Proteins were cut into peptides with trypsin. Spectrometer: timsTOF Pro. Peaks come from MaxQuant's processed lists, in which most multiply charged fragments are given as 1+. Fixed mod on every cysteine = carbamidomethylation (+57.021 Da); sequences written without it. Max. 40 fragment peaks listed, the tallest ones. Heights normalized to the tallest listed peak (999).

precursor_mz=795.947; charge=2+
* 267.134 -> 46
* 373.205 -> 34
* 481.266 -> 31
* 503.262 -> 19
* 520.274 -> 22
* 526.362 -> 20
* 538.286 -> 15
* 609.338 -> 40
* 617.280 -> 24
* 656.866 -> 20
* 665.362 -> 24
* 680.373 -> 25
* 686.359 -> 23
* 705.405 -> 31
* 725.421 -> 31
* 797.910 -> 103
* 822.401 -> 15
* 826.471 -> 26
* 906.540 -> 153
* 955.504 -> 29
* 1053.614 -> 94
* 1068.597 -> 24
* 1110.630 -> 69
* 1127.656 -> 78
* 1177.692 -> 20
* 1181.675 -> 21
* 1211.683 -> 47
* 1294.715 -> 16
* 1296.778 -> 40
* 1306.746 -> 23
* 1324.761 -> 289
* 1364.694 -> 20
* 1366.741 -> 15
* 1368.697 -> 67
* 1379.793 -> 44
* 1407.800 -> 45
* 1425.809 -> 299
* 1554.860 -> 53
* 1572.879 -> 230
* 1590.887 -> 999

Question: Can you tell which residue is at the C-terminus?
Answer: F = phenylalanine.

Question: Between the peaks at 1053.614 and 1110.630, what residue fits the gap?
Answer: gap=57.016; residue=glycine (G); residue mass=57.021

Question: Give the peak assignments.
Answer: 267.13 y2+; 481.27 y3+; 520.27 y4-H2O+; 538.29 y4+; 609.34 b6+; 680.37 b7+; 906.54 b9+; 1053.61 b10+; 1110.63 b11+; 1294.72 y11+; 1306.75 b12-H2O+; 1324.76 b12+; 1407.80 b13-H2O+; 1425.81 b13+; 1590.89 p+

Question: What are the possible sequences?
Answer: {"KPAPSQALLFGK(hib)TF": "90%"}

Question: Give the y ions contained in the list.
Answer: y2, y3, y4 and y11.

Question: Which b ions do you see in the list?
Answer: b6, b7, b9, b10, b11, b12 and b13.